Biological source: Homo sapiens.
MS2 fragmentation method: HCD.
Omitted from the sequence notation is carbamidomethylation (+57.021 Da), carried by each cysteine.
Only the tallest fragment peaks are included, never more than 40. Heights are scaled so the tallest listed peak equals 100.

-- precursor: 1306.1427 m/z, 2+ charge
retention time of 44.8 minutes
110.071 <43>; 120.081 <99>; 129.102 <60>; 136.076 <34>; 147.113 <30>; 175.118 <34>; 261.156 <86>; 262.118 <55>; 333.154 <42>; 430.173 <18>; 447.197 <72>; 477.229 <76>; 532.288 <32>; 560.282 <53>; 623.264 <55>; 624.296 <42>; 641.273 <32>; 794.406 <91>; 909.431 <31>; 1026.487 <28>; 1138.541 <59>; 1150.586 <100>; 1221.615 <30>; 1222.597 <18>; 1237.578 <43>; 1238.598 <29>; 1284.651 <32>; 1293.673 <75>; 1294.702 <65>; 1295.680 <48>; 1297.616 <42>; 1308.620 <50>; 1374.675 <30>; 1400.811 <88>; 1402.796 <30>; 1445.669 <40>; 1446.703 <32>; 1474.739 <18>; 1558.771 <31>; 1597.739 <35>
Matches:
1. FNANISYSGVLHAVTQDGLFSENK	0.99
Mods: none
Elemental formula: C116H175N31O38
Explained intensity: 54%
From protein: DnaJ homolog subfamily C member 13 (DNAJC13, O75165)
Protein positions: 377-400
Taxon: Homo sapiens
Order not shown by the fragments: F1-N2, S6-V10, L11-A13, T15-Q16, G18-L19, S21-E22
Ions assigned:
  120.081 imm. F
  794.406 y7
  261.156 y2
  477.229 y4
  447.197 b4
  129.102 y1-H2O
  1138.541 y10
  262.118 b2
  560.282 b5
  110.071 imm. H
  333.154 b3
  1297.616 parent-NH3++
  624.296 y5
  136.076 imm. Y
  532.288 a5
  1558.771 y14
  909.431 y8
  147.113 y1
  1374.675 b13
  430.173 b4-NH3